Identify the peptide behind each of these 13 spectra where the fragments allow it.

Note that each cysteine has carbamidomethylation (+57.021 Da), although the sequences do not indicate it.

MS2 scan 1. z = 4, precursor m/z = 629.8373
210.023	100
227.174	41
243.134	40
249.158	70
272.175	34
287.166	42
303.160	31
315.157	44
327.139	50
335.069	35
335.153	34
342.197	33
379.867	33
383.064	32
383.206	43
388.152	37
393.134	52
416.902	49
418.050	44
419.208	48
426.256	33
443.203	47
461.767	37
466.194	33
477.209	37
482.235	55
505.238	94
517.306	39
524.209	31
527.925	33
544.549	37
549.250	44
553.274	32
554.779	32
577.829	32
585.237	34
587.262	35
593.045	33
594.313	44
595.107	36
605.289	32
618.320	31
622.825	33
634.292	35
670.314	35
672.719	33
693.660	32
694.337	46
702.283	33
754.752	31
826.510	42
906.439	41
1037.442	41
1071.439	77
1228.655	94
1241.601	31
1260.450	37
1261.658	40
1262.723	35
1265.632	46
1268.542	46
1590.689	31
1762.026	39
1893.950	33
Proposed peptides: {"NKGLTYNDTMLYYLNLPQKVK": "uncertain, 60%"}
Fragment ions: 826.510 -> y7 | 906.439 -> b8 | 272.175 -> a3

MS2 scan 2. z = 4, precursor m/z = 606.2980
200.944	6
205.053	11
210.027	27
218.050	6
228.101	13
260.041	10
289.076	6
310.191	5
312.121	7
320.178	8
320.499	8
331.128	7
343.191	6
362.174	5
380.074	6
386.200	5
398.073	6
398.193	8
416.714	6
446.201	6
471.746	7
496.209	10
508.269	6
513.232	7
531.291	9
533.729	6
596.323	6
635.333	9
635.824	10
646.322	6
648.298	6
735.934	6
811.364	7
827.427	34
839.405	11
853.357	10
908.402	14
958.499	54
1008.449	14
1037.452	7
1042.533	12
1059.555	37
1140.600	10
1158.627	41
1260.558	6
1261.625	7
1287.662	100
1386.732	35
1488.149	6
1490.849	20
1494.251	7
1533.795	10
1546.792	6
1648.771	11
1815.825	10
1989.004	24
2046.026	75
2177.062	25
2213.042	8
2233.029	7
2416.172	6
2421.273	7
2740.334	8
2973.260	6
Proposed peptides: {"GSTMGPDKDFVEVTPDNISTRR": "probable, 90%"}
Fragment ions: 958.499 -> y8 | 320.178 -> y8+++ | 1059.555 -> y9 | 1158.627 -> y10 | 1287.662 -> y11 | 1386.732 -> y12 | 1533.795 -> y13 | 1989.004 -> y17 | 2046.026 -> y18 | 2177.062 -> y19 | 1042.533 -> y9-NH3 | 1140.600 -> y10-H2O | 635.333 -> y11-H2O++ | 635.824 -> y11-NH3++ | 228.101 -> b3-H2O

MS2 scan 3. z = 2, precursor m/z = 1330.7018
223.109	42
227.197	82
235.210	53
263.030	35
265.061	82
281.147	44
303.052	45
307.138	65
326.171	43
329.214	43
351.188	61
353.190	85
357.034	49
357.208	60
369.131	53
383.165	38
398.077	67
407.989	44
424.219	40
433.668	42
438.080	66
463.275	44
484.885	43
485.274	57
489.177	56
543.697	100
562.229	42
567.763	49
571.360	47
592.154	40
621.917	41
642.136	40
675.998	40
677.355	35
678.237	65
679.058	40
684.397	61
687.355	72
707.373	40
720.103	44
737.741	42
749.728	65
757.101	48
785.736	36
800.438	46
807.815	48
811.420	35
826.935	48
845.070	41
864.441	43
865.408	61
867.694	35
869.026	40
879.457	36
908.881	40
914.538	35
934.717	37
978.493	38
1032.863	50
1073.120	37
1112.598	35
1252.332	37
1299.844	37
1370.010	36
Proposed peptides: {"LLLSGNTTLQTQINNAIMGSLSNEK": "uncertain, 60%", "PGGGGGGGNVKSTISSAFISKLLGGGGGGGR as its M+1 isotope": "outside chance, 10%"}
Another sequence also explains some of the peaks.
Fragment ions (best match): 677.355 -> y6 | 865.408 -> y8 | 978.493 -> y9 | 800.438 -> b8

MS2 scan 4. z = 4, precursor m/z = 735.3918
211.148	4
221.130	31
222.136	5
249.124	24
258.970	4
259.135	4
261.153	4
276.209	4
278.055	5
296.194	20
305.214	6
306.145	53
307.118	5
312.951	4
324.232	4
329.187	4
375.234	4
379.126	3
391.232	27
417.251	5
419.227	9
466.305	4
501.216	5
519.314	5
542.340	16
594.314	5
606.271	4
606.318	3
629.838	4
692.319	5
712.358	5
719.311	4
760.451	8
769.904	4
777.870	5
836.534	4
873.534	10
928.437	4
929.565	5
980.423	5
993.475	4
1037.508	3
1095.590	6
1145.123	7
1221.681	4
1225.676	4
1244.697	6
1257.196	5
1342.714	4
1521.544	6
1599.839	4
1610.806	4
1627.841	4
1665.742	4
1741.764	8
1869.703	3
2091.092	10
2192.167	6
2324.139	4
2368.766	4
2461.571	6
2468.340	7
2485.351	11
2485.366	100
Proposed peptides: {"LYGEGTAIPDSHDVVTEAPLIIQTAISK": "uncertain, 60%"}
Fragment ions: 519.314 -> y5 | 760.451 -> y7 | 873.534 -> y8 | 542.340 -> y10++ | 692.319 -> b7 | 777.870 -> b15++ | 928.437 -> b18++

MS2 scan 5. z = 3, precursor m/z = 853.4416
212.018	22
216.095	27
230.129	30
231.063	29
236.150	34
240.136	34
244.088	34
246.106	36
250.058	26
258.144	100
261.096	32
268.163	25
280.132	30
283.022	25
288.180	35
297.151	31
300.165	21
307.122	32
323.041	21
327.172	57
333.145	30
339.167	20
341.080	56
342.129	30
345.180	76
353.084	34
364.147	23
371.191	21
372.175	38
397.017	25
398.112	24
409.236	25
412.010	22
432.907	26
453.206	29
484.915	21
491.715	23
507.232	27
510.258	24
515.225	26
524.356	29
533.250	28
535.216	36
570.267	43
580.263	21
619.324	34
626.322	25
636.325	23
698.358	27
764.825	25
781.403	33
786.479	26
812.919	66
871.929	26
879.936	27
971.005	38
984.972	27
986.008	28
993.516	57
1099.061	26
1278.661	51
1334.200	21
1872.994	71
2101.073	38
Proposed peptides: {"SLGSIDNTNNEEILDRWLELVK": "uncertain, 60%"}
Fragment ions: 993.516 -> y16++ | 2101.073 -> y17 | 258.144 -> b3 | 345.180 -> b4 | 1099.061 -> y18-NH3++ | 240.136 -> b3-H2O | 327.172 -> b4-H2O

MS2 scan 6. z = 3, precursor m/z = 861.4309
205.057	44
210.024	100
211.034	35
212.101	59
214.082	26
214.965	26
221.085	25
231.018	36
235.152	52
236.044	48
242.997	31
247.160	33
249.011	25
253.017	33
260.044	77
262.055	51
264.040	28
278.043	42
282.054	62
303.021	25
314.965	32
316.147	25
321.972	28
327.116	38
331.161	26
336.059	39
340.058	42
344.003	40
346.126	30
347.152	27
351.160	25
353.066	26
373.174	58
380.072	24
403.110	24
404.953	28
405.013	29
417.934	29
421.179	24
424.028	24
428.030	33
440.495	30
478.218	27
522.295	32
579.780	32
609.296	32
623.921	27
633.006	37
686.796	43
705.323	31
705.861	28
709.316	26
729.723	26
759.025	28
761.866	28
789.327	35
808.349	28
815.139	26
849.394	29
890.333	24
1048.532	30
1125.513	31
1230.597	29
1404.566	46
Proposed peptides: {"NFHELDDVLPNIQVVDASEKDGK": "uncertain, 60%"}
Fragment ions: 849.394 -> y8 | 579.780 -> y11-NH3++

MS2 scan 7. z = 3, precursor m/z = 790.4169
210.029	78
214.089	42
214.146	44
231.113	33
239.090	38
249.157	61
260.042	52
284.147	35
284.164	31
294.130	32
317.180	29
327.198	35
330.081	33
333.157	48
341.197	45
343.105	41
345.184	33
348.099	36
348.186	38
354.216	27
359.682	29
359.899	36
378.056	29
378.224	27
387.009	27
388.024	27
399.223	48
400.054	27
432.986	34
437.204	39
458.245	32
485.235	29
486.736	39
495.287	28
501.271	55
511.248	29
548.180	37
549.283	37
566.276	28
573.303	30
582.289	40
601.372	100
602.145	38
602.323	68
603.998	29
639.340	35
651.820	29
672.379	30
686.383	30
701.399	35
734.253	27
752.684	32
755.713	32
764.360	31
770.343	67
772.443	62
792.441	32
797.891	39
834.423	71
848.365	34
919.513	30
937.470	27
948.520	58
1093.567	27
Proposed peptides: {"QVATTLGYLDTLSSFAVLANER": "probable, 90%"}
Fragment ions: 602.323 -> y5 | 701.399 -> y6 | 772.443 -> y7 | 919.513 -> y8 | 1093.567 -> y10 | 501.271 -> b5 | 834.423 -> b8

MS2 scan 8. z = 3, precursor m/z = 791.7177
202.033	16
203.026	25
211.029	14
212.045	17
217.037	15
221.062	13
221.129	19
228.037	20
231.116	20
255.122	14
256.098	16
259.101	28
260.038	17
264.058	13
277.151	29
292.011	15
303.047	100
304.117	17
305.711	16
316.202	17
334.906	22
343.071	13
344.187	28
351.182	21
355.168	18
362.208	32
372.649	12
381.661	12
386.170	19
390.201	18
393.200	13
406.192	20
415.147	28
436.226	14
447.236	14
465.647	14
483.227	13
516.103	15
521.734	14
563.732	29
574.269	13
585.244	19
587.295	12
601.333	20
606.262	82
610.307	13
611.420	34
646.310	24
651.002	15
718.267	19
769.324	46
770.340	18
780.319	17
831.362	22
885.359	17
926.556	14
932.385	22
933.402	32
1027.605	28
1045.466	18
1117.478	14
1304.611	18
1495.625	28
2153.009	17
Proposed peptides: {"HTGAENTSSGDSAMTDSLPLILR": "uncertain, 60%"}
Fragment ions: 611.420 -> y5 | 926.556 -> y8 | 1027.605 -> y9 | 885.359 -> b9 | 780.319 -> b8-H2O | 563.732 -> b12-H2O++

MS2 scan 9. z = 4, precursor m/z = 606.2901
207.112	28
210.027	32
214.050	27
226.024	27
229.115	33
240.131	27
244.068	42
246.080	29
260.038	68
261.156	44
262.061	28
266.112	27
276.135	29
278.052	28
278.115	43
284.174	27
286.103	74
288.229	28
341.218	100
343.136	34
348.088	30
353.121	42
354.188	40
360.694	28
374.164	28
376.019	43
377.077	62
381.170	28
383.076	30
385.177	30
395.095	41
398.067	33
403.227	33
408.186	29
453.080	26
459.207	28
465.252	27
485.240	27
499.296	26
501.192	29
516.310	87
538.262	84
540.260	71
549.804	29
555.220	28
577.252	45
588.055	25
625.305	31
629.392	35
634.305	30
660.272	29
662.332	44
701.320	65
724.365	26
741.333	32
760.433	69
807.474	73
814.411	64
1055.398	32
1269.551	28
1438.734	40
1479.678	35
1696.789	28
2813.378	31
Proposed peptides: {"LQHLNNMNNWNTQIYNYNK": "probable, 90%"}
Fragment ions: 261.156 -> y2 | 538.262 -> y4 | 701.320 -> y5 | 814.411 -> y6 | 360.694 -> b6++ | 540.260 -> b9++

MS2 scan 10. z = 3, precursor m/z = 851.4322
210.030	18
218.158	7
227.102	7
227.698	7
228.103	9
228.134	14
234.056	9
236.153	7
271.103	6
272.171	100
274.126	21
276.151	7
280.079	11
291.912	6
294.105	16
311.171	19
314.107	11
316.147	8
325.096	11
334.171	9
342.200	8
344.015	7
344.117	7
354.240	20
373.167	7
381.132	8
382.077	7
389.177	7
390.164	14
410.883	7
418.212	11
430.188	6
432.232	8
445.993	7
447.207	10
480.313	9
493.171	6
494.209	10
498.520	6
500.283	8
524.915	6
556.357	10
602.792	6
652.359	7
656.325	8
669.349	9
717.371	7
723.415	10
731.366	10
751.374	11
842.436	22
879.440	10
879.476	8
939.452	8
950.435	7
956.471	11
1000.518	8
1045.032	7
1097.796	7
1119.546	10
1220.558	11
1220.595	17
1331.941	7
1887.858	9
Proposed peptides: {"TALCYGLVNINLTYNDNLIDPR": "probable, 90%"}
Fragment ions: 272.171 -> y2 | 500.283 -> y4 | 842.436 -> y7 | 956.471 -> y8 | 1119.546 -> y9 | 1220.595 -> y10 | 939.452 -> y8-NH3 | 1045.032 -> y18-H2O++ | 342.200 -> LID internal | 344.117 -> NDN internal | 494.209 -> LCYG internal

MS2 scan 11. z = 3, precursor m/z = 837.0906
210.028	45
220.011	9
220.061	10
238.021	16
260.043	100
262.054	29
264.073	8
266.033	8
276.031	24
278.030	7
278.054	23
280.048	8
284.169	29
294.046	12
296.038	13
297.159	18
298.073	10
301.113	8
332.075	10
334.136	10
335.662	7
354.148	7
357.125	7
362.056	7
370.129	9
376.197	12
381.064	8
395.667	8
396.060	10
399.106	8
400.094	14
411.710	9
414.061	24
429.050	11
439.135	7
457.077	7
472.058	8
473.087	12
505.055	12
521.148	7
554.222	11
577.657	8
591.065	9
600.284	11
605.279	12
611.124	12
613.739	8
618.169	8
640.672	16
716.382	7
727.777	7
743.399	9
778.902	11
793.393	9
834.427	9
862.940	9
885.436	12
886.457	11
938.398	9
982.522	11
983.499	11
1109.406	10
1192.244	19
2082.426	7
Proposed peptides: {"ITSSDSPPIVSSNKNPPAIDNNNK": "uncertain, 60%"}
Fragment ions: 885.436 -> y8 | 862.940 -> y16++

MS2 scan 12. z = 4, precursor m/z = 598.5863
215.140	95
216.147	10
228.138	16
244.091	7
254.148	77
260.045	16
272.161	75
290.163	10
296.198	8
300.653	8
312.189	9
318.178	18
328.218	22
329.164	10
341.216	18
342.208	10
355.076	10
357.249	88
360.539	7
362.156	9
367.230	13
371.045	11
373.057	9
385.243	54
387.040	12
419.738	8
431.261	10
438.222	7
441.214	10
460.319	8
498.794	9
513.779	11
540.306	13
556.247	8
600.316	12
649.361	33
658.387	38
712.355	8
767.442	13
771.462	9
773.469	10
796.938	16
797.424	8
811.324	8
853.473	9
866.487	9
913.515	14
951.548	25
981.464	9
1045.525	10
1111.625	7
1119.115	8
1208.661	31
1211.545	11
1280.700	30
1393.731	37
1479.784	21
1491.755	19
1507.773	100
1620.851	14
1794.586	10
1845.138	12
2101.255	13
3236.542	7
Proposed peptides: {"ARRPSVGNIQEANNLLNIIKGN": "probable, 90%"}
Fragment ions: 318.178 -> y3 | 431.261 -> y4 | 658.387 -> y6 | 771.462 -> y7 | 419.738 -> b8++ | 951.548 -> b9 | 540.306 -> b10++ | 360.539 -> b10+++ | 1208.661 -> b11 | 1393.731 -> b13 | 1507.773 -> b14 | 1620.851 -> b15 | 1479.784 -> a14 | 341.216 -> NLL internal

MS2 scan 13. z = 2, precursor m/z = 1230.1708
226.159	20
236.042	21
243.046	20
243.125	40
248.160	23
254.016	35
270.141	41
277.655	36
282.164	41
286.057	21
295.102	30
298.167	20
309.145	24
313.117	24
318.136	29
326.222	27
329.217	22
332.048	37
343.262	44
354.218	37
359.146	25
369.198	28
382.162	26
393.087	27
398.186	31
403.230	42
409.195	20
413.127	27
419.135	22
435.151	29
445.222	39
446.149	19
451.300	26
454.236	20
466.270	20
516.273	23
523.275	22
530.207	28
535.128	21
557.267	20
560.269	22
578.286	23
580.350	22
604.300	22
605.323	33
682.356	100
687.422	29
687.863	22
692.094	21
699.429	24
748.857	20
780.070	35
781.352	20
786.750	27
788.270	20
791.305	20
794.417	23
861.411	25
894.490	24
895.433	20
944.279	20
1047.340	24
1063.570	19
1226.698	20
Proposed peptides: {"LSNQYVVVVGAGGVGSWVVNSLVR": "uncertain, 60%", "KSLFGSLFGRRPSTTPSHVVER as its M+1 isotope": "outside chance, 15%"}
Another sequence also explains some of the peaks.
Fragment ions (best match): 687.422 -> y6

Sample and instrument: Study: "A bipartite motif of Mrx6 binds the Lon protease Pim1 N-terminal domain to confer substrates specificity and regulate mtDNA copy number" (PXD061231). Taxonomy: Saccharomyces cerevisiae. Digestion: trypsin. Measured on impact II. These are deconvoluted peaks, so an ion of higher charge, the precursor included, can appear at its 1+ m/z.